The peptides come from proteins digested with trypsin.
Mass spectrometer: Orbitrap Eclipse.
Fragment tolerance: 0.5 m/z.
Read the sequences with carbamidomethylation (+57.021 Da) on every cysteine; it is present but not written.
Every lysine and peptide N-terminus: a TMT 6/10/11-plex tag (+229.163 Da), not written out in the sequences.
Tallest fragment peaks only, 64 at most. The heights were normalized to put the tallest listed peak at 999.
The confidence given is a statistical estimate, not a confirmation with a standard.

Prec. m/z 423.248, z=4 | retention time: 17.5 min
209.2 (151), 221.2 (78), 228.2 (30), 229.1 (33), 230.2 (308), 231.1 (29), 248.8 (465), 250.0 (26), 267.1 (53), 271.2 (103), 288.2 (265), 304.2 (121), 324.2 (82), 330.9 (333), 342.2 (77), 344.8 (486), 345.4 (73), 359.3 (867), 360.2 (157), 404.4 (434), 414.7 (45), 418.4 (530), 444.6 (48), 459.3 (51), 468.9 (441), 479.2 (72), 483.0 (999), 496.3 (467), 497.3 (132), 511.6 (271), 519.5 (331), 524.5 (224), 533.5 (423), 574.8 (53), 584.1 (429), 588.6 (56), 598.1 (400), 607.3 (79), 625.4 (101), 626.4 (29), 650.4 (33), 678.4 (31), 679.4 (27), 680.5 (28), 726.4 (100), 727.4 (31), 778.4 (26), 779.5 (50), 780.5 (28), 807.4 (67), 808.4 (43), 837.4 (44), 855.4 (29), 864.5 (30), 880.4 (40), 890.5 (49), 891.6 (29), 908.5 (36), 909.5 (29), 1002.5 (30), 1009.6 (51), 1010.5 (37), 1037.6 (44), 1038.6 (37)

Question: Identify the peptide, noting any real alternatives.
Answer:
  TKFETEHALR (high)

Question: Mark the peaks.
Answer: 209.2 y5(3+) | 248.8 y4(2+) | 271.2 y2-NH3 | 288.2 y2 | 304.2 y5-H2O(2+) | 342.2 y3-NH3 | 344.8 b2(2+) | 359.3 y3 | 360.2 y3 M+1 | 418.4 b3(2+) | 483.0 b4(2+) | 496.3 y4 | 497.3 y4 M+1 | 524.5 b5-H2O(2+) | 533.5 b5(2+) | 598.1 b6(2+) | 607.3 y5-H2O | 625.4 y5 | 626.4 y5 M+1 | 680.5 y9(2+) | 726.4 y6 | 727.4 y6 M+1 | 837.4 y7-H2O | 855.4 y7 | 1002.5 y8